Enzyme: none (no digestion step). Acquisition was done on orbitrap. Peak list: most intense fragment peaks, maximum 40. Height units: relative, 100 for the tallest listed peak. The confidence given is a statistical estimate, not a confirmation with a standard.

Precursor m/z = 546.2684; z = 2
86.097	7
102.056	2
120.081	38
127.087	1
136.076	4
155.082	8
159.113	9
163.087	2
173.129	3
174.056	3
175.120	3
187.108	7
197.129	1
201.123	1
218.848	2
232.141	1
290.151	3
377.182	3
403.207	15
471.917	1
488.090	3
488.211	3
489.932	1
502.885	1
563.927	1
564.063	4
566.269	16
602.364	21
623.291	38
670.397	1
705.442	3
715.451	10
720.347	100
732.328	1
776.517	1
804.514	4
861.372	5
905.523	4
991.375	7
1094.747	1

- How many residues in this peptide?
  The peptide is 10 residues long.

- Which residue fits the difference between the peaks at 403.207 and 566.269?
  Between the peaks lies a gap of 163.062, matching tyrosine (Y), for which the residue mass is 163.063.

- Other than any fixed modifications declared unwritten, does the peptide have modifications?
  Yes. On the peptide: cyclisation to pyroglutamate on the N-terminus.

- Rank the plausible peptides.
  (-17.03)-QLFPGYGNGR
Confidence: confident, 99%

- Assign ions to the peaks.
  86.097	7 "L/I immonium"
102.056	2 "?"
120.081	38 "F immonium"
127.087	1 "internal PG-28"
136.076	4 "Y immonium"
155.082	8 "internal PG"
159.113	9 "?"
163.087	2 "?"
173.129	3 "?"
174.056	3 "?"
175.120	3 "y1"
187.108	7 "?"
197.129	1 "a2"
201.123	1 "?"
218.848	2 "?"
232.141	1 "y2"
290.151	3 "?"
377.182	3 "?"
403.207	15 "y4"
471.917	1 "?"
488.090	3 "?"
488.211	3 "?"
489.932	1 "?"
502.885	1 "?"
563.927	1 "?"
564.063	4 "?"
566.269	16 "y5"
602.364	21 "?"
623.291	38 "y6"
670.397	1 "?"
705.442	3 "?"
715.451	10 "?"
720.347	100 "y7"
732.328	1 "?"
776.517	1 "?"
804.514	4 "?"
861.372	5 "?"
905.523	4 "?"
991.375	7 "?"
1094.747	1 "?"

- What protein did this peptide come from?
  E3 ubiquitin-protein ligase UHRF1 (UHRF1, Q96T88), residues 784 to 793.